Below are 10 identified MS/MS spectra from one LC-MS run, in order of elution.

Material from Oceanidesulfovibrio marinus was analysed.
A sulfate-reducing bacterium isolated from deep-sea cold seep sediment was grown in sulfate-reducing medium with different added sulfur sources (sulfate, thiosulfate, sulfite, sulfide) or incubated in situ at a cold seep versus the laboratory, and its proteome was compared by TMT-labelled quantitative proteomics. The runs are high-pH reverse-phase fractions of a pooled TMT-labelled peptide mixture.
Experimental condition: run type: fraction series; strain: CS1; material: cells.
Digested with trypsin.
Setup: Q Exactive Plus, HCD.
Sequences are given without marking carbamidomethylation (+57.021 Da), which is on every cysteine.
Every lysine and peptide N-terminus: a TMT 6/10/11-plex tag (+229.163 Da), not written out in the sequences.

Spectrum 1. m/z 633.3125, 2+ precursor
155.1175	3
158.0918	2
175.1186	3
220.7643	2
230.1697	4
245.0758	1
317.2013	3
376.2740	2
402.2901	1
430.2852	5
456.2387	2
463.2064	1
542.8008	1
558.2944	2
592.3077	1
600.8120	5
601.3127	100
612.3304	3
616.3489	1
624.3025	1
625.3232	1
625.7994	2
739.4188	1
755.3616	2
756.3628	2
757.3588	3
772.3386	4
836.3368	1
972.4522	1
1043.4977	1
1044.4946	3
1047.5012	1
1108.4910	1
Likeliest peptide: SLPM(ox)ECAGR [good]
Modified residues: oxidation on M4
Assigned peaks: 175.1186 y1, 463.2064 y4, 836.3368 y7, 317.2013 b1, 430.2852 b2, 158.0918 y1-NH3, 772.3386 y7-CH4SO, 739.4188 b5-CH4SO, 402.2901 a2, 601.3127 precursor-CH4SO^2+, 624.3025 precursor-H2O^2+, 230.1697 whole tag

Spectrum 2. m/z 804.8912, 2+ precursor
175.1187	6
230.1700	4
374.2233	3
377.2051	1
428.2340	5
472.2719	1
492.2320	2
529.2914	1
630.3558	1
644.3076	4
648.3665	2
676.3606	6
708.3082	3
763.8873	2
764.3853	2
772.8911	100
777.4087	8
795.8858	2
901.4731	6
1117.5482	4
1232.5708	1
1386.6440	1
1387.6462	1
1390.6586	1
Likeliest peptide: M(ox)DSEPSSPASSLR [good]
Modified residues: oxidation on M1
Assigned peaks: 175.1187 y1, 630.3558 y6, 901.4731 y9, 1117.5482 y11, 1232.5708 y12, 377.2051 b1, 492.2320 b2, 708.3082 b4, 428.2340 b2-CH4SO, 644.3076 b4-CH4SO, 772.8911 precursor-CH4SO^2+, 795.8858 precursor-H2O^2+, 230.1700 whole tag

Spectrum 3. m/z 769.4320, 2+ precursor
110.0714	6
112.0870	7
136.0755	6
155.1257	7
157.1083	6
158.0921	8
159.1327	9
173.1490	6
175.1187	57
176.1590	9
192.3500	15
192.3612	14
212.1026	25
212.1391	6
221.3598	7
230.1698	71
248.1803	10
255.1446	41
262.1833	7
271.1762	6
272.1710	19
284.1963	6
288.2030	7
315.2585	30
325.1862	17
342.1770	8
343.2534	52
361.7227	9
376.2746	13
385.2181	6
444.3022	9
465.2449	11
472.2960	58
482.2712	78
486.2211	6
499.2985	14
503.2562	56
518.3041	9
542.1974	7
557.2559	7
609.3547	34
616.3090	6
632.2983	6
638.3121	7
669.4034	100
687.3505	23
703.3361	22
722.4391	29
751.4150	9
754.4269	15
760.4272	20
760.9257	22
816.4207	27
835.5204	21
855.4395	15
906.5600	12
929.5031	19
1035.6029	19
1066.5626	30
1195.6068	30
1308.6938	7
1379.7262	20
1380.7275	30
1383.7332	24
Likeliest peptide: IEHLIAEGSSPR [firm]
Modified residues: only the fixed ones
Assigned peaks: 175.1187 y1, 272.1710 y2, 503.2562 y5, 632.2983 y6, 703.3361 y7, 816.4207 y8, 929.5031 y9, 1066.5626 y10, 1195.6068 y11, 343.2534 b1, 472.2960 b2, 609.3547 b3, 722.4391 b4, 835.5204 b5, 906.5600 b6, 1035.6029 b7, 518.3041 b7^2+, 157.1083 y1-H2O, 158.0921 y1-NH3, 255.1446 y2-NH3, 342.1770 y3-NH3, 315.2585 a1, 444.3022 a2, 760.4272 precursor-H2O^2+, 110.0714 imm H, 112.0870 imm R-NH3, 230.1698 whole tag, 760.9257 precursor-H2O^2+ isotope

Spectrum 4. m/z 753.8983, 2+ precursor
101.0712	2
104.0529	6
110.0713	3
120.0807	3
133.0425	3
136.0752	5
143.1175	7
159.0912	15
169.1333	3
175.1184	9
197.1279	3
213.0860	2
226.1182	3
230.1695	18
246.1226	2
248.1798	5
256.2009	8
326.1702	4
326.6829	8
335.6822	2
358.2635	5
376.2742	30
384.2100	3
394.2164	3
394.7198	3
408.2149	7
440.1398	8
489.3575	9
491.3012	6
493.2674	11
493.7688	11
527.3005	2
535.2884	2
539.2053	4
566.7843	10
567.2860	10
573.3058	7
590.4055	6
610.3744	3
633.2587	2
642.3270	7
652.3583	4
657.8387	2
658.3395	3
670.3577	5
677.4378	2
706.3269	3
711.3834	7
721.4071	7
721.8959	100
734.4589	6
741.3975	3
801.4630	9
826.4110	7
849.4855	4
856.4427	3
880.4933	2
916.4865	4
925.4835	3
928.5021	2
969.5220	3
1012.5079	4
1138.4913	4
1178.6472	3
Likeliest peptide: M(ox)VDDVPSMVLR [good]
Modified residues: oxidation on M1
Assigned peaks: 175.1184 y1, 801.4630 y7, 916.4865 y8, 706.3269 b4, 527.3005 b3-CH4SO, 642.3270 b4-CH4SO, 741.3975 b5-CH4SO, 925.4835 b7-CH4SO, 721.8959 precursor-CH4SO^2+, 104.0529 imm M, 230.1695 whole tag

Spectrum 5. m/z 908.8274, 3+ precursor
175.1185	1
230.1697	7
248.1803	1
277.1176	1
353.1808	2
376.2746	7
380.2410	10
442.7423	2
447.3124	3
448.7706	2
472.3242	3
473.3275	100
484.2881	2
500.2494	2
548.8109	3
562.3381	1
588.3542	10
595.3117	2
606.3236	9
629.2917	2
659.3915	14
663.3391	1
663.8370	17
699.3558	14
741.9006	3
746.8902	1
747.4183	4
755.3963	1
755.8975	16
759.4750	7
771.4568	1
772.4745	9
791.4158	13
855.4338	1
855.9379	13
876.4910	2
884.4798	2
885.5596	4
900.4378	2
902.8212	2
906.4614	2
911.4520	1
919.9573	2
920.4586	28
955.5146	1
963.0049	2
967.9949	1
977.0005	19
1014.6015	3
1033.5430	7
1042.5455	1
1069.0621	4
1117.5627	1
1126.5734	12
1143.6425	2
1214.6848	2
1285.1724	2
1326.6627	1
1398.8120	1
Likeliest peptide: GKDHAEDDALAEELLADPK [firm]
Modified residues: only the fixed ones
Assigned peaks: 376.2746 y1, 473.3275 y2, 588.3542 y3, 659.3915 y4, 772.4745 y5, 885.5596 y6, 1014.6015 y7, 1143.6425 y8, 1214.6848 y9, 1398.8120 y11, 759.4750 b3, 380.2410 b3^2+, 448.7706 b4^2+, 484.2881 b5^2+, 548.8109 b6^2+, 606.3236 b7^2+, 1326.6627 b8, 663.8370 b8^2+, 699.3558 b9^2+, 755.8975 b10^2+, 791.4158 b11^2+, 855.9379 b12^2+, 920.4586 b13^2+, 977.0005 b14^2+, 1033.5430 b15^2+, 1069.0621 b16^2+, 1126.5734 b17^2+, 906.4614 y15-NH3^2+, 746.8902 b10-H2O^2+, 911.4520 b13-H2O^2+, 967.9949 b14-H2O^2+, 1117.5627 b17-H2O^2+, 902.8212 precursor-H2O^3+, 230.1697 whole tag

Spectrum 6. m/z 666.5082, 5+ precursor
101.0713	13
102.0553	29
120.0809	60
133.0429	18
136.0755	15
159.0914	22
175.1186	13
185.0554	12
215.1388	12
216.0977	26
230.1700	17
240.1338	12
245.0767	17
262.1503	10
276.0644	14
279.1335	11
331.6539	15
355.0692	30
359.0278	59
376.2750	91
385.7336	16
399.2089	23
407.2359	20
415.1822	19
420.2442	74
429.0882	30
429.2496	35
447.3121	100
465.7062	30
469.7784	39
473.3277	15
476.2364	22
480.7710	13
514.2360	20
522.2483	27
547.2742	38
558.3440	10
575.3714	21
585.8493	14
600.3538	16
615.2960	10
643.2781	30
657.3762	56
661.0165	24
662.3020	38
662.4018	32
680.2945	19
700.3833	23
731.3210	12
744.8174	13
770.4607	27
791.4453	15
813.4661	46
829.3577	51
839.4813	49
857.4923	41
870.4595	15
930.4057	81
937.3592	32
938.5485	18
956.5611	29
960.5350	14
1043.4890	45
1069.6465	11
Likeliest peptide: MDADCDPTDFEHQEFLDEIESQAK [good]
Modified residues: only the fixed ones
Assigned peaks: 376.2750 y1, 447.3121 y2, 575.3714 y3, 662.4018 y4, 791.4453 y5, 476.2364 b2, 547.2742 b3, 662.3020 b4, 937.3592 b6, 558.3440 y3-NH3, 101.0713 imm Q, 102.0553 imm E, 120.0809 imm F, 133.0429 imm C(cam), 230.1700 whole tag
Likely co-fragmented peptide: IDAAGLSVLTWEDHSR, 3+, precursor 667.02. Ions: 175.1186 y1, 262.1503 y2, 399.2089 y3, 514.2360 y4, 600.3538 b4, 643.2781 y5, 657.3762 b5, 770.4607 b6, 829.3577 y6, 857.4923 b7, 930.4057 y7, 956.5611 b8, 1043.4890 y8, 1069.6465 b9

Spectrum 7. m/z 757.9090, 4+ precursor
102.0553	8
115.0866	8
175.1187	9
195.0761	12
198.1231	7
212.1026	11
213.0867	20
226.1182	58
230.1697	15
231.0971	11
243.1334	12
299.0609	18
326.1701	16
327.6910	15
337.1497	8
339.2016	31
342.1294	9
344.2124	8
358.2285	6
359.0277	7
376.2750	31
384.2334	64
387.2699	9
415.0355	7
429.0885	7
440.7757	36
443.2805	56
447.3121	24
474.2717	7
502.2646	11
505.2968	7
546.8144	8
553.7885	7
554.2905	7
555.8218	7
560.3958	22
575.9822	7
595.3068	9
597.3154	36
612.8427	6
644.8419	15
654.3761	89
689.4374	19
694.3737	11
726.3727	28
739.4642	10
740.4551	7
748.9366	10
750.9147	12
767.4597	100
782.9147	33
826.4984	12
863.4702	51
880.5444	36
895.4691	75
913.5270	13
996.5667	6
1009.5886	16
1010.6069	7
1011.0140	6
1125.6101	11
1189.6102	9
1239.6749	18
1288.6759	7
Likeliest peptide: NVPNLLETEPQLYVEM(ox)SHELAK [firm]
Modified residues: oxidation on M16
Assigned peaks: 376.2750 y1, 447.3121 y2, 560.3958 y3, 689.4374 y4, 826.4984 y5, 913.5270 y6, 1189.6102 y8, 595.3068 y8^2+, 1288.6759 y9, 644.8419 y9^2+, 726.3727 y10^2+, 782.9147 y11^2+, 895.4691 y13^2+, 597.3154 y13^3+, 344.2124 b1, 443.2805 b2, 654.3761 b4, 767.4597 b5, 880.5444 b6, 1009.5886 b7, 1239.6749 b9, 996.5667 y7-CH4SO, 1125.6101 y8-CH4SO, 612.8427 y9-CH4SO^2+, 694.3737 y10-CH4SO^2+, 750.9147 y11-CH4SO^2+, 863.4702 y13-CH4SO^2+, 739.4642 a5, 198.1231 internal-PQ-CO, 212.1026 internal-PN, 213.0867 internal-ET-H2O, 226.1182 internal-PQ, 231.0971 internal-ET, 243.1334 internal-LE, 339.2016 internal-PQL, 502.2646 internal-PQLY, 102.0553 imm E, 230.1697 whole tag

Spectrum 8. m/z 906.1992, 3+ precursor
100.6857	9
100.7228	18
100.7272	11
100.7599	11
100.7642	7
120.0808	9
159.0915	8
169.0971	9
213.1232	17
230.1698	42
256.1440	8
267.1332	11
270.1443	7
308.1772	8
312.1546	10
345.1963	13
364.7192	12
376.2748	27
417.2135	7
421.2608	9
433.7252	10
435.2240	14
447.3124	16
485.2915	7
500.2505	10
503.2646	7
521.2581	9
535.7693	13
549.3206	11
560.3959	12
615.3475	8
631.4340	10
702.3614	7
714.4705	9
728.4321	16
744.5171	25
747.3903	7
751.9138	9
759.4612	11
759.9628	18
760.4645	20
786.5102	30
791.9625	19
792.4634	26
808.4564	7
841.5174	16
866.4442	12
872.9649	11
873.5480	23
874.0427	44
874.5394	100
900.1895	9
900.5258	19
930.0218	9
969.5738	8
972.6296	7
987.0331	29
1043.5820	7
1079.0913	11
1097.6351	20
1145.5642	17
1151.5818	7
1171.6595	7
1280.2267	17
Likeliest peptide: DSAAQSQLDKLELDLALAK [firm]
Modified residues: only the fixed ones
Assigned peaks: 376.2748 y1, 447.3124 y2, 560.3959 y3, 631.4340 y4, 744.5171 y5, 972.6296 y7, 786.5102 y10^2+, 345.1963 b1, 503.2646 b3, 702.3614 b5, 1145.5642 b9, 751.9138 b10^2+, 808.4564 b11^2+, 987.0331 b14^2+, 1043.5820 b15^2+, 1079.0913 b16^2+, 900.1895 precursor-H2O^3+, 900.5258 precursor-NH3^3+, 230.1698 whole tag

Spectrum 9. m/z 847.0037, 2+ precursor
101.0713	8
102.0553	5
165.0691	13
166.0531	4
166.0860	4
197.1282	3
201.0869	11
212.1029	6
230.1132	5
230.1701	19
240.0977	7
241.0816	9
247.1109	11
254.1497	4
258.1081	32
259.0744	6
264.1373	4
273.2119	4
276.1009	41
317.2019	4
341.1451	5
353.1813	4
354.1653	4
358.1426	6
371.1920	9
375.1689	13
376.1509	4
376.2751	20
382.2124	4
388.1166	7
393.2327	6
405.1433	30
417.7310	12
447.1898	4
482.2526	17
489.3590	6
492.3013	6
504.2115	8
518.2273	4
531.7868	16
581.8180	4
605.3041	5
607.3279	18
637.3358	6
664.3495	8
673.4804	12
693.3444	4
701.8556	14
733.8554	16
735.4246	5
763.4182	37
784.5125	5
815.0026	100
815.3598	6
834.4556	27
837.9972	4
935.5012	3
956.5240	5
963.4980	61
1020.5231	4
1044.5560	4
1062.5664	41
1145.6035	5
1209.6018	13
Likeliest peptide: SQM(ox)SILDALLK [good]
Modified residues: oxidation on M3
Assigned peaks: 376.2751 y1, 489.3590 y2, 673.4804 y4, 317.2019 b1, 1020.5231 b7, 956.5240 b7-CH4SO, 815.0026 precursor-CH4SO^2+, 837.9972 precursor-H2O^2+, 101.0713 imm Q, 230.1701 whole tag

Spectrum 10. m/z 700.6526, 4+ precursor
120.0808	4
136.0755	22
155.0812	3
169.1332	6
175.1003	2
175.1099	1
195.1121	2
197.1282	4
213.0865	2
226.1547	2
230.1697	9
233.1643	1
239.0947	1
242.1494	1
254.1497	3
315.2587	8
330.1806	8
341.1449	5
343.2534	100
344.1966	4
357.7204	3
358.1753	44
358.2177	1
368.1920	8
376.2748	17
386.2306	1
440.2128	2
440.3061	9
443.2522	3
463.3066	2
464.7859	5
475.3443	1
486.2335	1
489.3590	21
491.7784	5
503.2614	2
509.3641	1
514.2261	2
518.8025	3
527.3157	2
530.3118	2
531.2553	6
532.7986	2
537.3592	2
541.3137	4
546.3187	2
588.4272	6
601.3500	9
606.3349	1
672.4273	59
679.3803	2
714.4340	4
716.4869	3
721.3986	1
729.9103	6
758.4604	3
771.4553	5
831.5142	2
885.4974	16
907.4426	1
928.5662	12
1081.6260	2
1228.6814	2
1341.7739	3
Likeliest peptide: VSNALGNPVFLPGVNYPDQVLK [firm]
Modified residues: only the fixed ones
Assigned peaks: 376.2748 y1, 489.3590 y2, 588.4272 y3, 716.4869 y4, 831.5142 y5, 928.5662 y6, 464.7859 y6^2+, 546.3187 y7^2+, 729.9103 y11^2+, 530.3118 b3, 601.3500 b4, 714.4340 b5, 771.4553 b6, 885.4974 b7, 1081.6260 b9, 1228.6814 b10, 1341.7739 b11, 721.3986 y11-NH3^2+, 242.1494 internal-ALG, 254.1497 internal-PGV, 341.1449 internal-PDQ, 344.1966 internal-PVF, 368.1920 internal-GNPV, 440.2128 internal-PDQV, 531.2553 internal-PGVNY, 120.0808 imm F, 136.0755 imm Y, 230.1697 whole tag